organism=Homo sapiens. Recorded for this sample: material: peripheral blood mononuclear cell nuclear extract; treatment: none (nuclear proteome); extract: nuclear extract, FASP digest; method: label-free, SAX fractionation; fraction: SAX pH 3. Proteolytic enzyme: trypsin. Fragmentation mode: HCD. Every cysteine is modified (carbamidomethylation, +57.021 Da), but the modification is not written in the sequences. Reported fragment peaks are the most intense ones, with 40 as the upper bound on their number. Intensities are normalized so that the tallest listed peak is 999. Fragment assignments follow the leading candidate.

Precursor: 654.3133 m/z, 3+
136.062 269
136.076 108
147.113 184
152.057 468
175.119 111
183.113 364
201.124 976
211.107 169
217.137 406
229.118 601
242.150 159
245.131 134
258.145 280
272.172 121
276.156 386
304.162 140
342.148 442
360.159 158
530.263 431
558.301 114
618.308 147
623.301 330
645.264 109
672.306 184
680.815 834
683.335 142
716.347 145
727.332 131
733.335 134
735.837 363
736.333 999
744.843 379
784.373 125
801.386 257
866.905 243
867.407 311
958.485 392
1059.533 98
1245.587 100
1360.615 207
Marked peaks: 147.113 (y_1 +K), 276.156 (y_2 +E), 618.308 (y_5 +LND), 733.335 (y_6 +D), 958.485 (y_8 +PK), 1059.533 (y_9 +T), 1245.587 (y_11 +GE), 623.301 (y_11^2), 1360.615 (y_12 +N[+0.9840]), 680.815 (y_12^2), 744.843 (y_13^2 +Q), 801.386 (y_14^2 +L), 866.905 (y_15^2 +M), 229.118 (b_2 +EV), 360.159 (b_3 +M), 672.306 (b_12^2), 258.145 (y_2-H2O), 735.837 (y_13-H2O^2), 736.333 (y_13-NH3^2), 211.107 (b_2-H2O), 342.148 (b_3-H2O), 201.124 (a_2), 217.137 (internal ML-CO), 242.150 (internal LQ), 245.131 (internal ML), 683.335 (internal PKDLND), 867.407 (y_15^2 iso1)
Suggested sequence: EVMLQN[+0.9840]GETPKDLNDEK, probability 0.99
Modifications: deamidation on N6; Intensity explained: 77%; Species: Homo sapiens; Order not shown by the fragments: E1-V2, G7-E8, P10-K11, L13-D15